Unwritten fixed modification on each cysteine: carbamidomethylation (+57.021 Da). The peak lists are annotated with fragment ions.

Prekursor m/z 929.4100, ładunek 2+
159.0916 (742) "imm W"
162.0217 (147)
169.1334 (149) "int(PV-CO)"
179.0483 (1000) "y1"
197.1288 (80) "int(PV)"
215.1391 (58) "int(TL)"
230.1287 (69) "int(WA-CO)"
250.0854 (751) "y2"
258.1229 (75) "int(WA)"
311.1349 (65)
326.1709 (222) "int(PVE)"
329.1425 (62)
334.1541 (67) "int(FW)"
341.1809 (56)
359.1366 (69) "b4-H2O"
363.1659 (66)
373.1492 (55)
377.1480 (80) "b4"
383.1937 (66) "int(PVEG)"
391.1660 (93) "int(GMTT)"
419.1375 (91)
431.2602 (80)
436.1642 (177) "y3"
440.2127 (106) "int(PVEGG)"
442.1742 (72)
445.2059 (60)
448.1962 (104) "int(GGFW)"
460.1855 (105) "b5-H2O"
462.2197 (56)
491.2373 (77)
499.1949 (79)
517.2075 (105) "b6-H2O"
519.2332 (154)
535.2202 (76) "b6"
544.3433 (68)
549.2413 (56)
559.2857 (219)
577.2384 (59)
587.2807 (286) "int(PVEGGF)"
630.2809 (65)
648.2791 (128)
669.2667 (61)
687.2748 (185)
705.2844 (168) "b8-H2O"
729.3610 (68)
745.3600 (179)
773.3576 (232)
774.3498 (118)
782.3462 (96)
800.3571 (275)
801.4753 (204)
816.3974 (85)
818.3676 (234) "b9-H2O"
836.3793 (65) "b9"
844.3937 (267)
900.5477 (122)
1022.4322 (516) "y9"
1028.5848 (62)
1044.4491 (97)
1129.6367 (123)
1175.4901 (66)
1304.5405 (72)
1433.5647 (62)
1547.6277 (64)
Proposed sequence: SGMTTGSTLPVEGGFWAC (highly likely, 90%)
Modified residues: only the fixed ones | Formula: C80H120N20O27S2 | Precursor error: -1.0 ppm | Explained intensity: 57% | Backbone bonds with an ion: 6 of 17 | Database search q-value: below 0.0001 | Protein match: L-xylulose reductase (DCXR, Q7Z4W1) | Residues: 227-244 | Precursor neutral mass: 1856.805 Da

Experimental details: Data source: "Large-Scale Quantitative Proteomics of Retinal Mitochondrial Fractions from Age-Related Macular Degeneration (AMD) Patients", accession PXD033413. Derived from Homo sapiens. The protease used was trypsin. Acquired on Orbitrap Fusion Lumos.